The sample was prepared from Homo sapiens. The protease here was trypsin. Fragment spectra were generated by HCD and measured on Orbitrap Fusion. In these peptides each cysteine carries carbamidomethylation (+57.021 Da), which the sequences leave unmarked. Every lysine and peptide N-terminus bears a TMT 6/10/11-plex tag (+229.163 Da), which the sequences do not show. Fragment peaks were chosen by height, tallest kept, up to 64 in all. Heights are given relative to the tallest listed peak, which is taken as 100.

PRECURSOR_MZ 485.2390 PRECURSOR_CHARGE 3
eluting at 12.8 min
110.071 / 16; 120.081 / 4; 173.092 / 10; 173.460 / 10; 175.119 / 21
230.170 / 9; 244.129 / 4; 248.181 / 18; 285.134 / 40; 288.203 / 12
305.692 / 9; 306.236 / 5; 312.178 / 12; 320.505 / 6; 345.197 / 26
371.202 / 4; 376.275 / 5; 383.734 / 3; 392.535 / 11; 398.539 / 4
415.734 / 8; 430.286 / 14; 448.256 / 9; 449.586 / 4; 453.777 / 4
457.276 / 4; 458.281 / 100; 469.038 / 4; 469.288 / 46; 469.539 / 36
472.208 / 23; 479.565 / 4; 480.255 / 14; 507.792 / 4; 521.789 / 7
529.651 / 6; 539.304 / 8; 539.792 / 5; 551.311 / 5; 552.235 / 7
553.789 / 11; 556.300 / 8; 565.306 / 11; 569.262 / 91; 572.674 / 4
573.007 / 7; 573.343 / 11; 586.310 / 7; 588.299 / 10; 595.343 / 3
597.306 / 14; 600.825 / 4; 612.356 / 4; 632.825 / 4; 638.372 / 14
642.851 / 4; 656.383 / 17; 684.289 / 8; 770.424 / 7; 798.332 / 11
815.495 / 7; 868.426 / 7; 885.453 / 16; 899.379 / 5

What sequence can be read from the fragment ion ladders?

Precursor at m/z 485.2390 and 3+, hence neutral mass 1452.695 Da.

y ions in order from the C-terminus, measured from water plus a proton (19.018):
y1 175.119: +156.101 = R
y2 312.178: +137.059 = H
y3 472.208: +160.030 = C(+57.02)
y4 569.262: +97.054 = P
y5 684.289: +115.027 = D
y6 798.332: +114.043 = N
y7 899.379: +101.047 = T
Beyond the last y ion, up to the whole peptide (MH+): 554.32 = an unread stretch

Stepping through the b ions from the N-terminus, beginning from a proton (1.007):
b1 345.197: +344.190 = D with the terminal +229.16
b2 458.281: +113.084 = L/I
b4 656.383: +198.102 = possibly P + T
b5 770.424: +114.041 = N
b6 885.453: +115.029 = D

From b 458.281, y 899.379 and the neutral mass: 97.05 = P

Matched peptide: DLPTNDPCHR. Calculated mass: 1452.698 Da. The masses do not tell L from I, so that choice is not read from the ladders.

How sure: 0.99
Peak assignments: 175.119 y1, 312.178 y2, 472.208 y3, 569.262 y4, 285.134 y4^2+, 684.289 y5, 798.332 y6, 899.379 y7, 345.197 b1, 458.281 b2, 656.383 b4, 770.424 b5, 885.453 b6, 552.235 y4-NH3, 638.372 b4-H2O, 868.426 b6-NH3, 430.286 a2, 479.565 precursor-NH3^3+, 110.071 imm(H), 230.170 tag ion